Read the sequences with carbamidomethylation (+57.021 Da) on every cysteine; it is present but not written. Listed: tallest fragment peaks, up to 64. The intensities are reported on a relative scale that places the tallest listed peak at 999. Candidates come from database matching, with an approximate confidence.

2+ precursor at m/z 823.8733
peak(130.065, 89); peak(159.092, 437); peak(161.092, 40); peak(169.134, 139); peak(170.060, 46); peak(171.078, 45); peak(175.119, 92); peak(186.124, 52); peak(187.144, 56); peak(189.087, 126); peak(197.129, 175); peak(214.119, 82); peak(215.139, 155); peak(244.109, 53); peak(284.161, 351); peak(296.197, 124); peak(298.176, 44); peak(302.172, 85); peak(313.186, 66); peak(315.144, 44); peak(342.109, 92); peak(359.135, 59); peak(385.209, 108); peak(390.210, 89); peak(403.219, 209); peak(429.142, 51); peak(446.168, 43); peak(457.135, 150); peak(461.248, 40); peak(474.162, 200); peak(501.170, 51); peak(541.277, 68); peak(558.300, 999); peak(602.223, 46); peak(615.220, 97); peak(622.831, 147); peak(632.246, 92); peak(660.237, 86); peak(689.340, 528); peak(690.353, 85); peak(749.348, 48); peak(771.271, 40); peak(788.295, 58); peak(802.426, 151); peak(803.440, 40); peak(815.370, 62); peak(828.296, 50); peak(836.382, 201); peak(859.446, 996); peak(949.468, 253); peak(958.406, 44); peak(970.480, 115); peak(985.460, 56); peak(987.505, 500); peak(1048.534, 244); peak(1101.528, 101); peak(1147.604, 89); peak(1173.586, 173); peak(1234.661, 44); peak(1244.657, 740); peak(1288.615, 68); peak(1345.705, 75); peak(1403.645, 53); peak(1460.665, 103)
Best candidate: WGDDWQGLMPASQR
Probability correct: 0.99
Other possibilities: nothing close
Precursor error: +0.8 ppm
Intensity explained: 54%
Bonds covered: 12 of 13
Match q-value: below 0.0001
Protein match: Structural protein (GPY51_05720, A0A6L9JGY7)
Protein positions: 15-28
Taxon: Photorhabdus laumondii
Ions assigned:
  159.092 imm. W
  175.119 y1
  244.109 b2
  315.144 int(WQ)
  359.135 b3
  390.210 y3
  446.168 a4
  461.248 y4
  474.162 b4
  541.277 y5-NH3
  558.300 y5
  632.246 a5
  660.237 b5
  689.340 y6
  690.353 y6 iso1
  771.271 b6-NH3
  788.295 b6
  802.426 y7
  803.440 y7 iso1
  828.296 b7-NH3
  859.446 y8
  958.406 b8
  970.480 y9-NH3
  987.505 y9
  1173.586 y10
  1288.615 y11
  1403.645 y12
  1460.665 y13
Probable co-eluting peptide: STLTPVVISNMDEIK, 2+, precursor 823.94. Ions: b2 189.087, b3 302.172, b4 403.219, y6 749.348, y7 836.382, y8 949.468, y9 1048.534, y10 1147.604, y11 1244.657, y12 1345.705

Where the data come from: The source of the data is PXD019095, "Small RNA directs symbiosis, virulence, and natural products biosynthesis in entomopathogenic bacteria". The origin of the sample is Photorhabdus laumondii. Enzyme: trypsin. Measurements were performed with Q Exactive as the instrument.